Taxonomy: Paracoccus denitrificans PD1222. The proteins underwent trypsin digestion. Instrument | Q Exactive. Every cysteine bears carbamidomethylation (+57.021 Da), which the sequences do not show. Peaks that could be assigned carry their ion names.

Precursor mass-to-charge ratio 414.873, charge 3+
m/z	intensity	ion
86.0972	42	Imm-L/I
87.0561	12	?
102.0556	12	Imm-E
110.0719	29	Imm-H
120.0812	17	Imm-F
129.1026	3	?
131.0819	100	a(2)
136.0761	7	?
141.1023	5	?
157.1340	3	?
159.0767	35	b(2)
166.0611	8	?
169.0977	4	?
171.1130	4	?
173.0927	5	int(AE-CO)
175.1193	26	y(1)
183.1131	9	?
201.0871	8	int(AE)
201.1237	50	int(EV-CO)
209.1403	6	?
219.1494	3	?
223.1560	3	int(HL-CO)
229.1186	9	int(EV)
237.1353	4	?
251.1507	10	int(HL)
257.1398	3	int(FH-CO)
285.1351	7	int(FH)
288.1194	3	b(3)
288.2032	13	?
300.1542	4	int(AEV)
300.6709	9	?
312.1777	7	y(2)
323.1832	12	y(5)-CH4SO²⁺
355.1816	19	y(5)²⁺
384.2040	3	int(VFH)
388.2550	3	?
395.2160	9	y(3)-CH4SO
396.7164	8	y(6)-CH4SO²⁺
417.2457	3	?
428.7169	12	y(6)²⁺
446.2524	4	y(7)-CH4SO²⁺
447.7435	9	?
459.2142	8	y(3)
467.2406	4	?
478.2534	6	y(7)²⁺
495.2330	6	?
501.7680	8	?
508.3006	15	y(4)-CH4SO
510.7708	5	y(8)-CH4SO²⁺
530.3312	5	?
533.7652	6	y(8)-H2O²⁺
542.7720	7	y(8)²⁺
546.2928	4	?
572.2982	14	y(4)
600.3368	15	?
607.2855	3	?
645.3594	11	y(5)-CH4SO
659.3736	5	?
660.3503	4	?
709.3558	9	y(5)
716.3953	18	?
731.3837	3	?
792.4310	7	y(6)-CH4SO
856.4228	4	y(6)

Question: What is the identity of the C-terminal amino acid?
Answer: That is arginine (R).

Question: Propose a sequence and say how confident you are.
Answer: SAEVFHLM(+15.99)HR, probability 0.99

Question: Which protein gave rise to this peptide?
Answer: Dihydrolipoyl dehydrogenase (Pden_0611, A1AZM9), residues 56 to 65.